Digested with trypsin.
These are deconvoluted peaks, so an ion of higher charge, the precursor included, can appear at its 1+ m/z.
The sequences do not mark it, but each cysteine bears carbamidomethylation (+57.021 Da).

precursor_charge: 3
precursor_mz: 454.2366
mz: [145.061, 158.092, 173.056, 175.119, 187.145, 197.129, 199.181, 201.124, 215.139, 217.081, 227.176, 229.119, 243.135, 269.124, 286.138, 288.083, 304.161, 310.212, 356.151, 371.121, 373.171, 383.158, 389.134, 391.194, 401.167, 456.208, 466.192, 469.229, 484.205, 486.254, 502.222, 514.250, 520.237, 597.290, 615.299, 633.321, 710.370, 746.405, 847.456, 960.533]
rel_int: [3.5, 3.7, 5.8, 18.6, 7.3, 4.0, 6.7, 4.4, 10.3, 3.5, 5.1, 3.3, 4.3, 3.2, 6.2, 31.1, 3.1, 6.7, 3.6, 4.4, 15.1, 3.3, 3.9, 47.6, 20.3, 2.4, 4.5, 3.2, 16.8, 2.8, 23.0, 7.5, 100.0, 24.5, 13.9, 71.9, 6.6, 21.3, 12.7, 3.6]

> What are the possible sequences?
DGDILTLLESER, 99%

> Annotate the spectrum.
145.061 [a2], 158.092 [y1-17], 173.056 [b2], 175.119 [y1], 187.145 [int(LT-28)], 197.129 [int(LT-18)], 199.181 [int(IL-28)], 201.124 [int(DI-28)], 215.139 [int(LT)], 217.081 [int(ES)], 227.176 [int(IL)], 229.119 [int(DI)], 243.135 [int(LE)], 286.138 [int(GDI)], 288.083 [b3], 304.161 [y2], 373.171 [a4], 383.158 [b4-18], 391.194 [y3], 401.167 [b4], 486.254 [a5], 502.222 [y4-18], 514.250 [b5], 520.237 [y4], 597.290 [b6-18], 615.299 [b6], 633.321 [y5], 710.370 [b7-18], 746.405 [y6], 847.456 [y7], 960.533 [y8]

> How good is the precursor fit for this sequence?
The mass error is -0.1 ppm, as the calculated m/z is 454.2367.

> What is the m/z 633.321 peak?
At m/z 633.321: y5, corresponding to the last 5 residues (LESER), charge 1+.

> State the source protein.
Small ribosomal subunit protein eS28 (RpS28, Q962Q2, Spodoptera frugiperda), residues 48 to 59 (not unique: other genes encoding it, 1).